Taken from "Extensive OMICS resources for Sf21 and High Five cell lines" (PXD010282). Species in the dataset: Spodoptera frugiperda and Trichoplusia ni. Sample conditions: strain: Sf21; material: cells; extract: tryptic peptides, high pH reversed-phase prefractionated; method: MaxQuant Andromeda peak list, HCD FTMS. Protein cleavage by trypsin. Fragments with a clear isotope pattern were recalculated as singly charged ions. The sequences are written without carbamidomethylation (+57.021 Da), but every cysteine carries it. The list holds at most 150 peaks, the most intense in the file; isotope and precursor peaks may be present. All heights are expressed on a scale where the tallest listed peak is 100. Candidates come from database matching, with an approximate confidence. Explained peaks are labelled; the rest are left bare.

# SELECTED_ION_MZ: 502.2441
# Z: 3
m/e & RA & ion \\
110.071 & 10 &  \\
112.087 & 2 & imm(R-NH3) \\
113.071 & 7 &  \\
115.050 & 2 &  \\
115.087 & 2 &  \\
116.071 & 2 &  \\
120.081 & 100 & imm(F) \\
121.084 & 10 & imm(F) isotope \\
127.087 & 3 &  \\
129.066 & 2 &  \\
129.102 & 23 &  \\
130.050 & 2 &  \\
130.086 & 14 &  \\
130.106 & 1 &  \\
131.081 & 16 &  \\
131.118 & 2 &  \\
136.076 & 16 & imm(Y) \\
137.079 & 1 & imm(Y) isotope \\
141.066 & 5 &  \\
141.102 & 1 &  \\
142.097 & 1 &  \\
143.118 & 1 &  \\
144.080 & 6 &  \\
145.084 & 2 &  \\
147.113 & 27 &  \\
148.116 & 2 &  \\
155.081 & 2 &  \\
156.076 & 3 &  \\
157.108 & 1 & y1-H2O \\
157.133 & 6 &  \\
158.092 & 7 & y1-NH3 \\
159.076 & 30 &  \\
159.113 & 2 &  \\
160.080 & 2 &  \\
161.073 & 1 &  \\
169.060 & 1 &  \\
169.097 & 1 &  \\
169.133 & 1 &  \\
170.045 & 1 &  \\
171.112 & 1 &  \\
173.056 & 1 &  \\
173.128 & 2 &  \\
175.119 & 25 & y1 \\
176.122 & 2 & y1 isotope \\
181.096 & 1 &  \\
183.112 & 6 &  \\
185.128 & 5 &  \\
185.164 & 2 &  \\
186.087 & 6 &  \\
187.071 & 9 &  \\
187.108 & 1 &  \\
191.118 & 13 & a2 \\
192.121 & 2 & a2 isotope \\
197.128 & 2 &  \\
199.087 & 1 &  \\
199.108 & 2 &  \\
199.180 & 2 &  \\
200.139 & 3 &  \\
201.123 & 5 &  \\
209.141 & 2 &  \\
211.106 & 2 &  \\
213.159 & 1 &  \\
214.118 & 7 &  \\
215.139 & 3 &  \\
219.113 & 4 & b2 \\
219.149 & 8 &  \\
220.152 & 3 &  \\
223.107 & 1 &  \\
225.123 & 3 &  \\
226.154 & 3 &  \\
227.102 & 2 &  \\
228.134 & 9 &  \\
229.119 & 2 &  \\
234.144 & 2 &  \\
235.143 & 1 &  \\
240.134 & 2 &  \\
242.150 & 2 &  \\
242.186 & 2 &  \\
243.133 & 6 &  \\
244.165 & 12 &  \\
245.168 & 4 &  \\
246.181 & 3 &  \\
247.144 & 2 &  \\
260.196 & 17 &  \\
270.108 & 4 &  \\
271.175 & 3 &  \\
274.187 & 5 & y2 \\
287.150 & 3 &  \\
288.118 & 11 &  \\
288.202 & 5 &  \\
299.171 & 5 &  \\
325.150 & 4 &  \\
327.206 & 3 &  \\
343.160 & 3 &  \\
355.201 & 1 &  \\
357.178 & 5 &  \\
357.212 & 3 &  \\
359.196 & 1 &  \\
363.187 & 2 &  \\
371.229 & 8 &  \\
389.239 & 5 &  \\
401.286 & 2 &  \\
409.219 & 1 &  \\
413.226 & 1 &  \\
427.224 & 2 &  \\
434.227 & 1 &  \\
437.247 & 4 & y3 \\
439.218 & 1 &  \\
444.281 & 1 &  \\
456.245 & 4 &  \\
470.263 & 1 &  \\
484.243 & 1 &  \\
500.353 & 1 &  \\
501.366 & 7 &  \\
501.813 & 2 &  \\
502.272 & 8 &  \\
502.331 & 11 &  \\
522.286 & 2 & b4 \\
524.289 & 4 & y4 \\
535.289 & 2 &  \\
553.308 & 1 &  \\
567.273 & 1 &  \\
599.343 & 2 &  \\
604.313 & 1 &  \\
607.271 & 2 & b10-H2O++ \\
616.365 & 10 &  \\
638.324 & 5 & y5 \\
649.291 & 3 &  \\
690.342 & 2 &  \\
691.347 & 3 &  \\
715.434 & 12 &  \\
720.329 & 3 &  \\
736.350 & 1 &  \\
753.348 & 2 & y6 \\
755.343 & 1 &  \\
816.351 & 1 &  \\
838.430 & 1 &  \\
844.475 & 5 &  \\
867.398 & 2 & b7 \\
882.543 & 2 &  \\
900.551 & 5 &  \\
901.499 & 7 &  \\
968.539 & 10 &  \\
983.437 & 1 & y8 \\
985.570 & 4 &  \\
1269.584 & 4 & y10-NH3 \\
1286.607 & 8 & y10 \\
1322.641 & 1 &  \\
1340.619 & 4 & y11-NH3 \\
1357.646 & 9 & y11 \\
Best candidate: FAFRETDNSYVR
Probability: 99%
Calculated mass: 1503.7106 Da; Cleavages seen: 9 of 11; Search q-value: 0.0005; Order taken from the database: F3-R4, E5-T6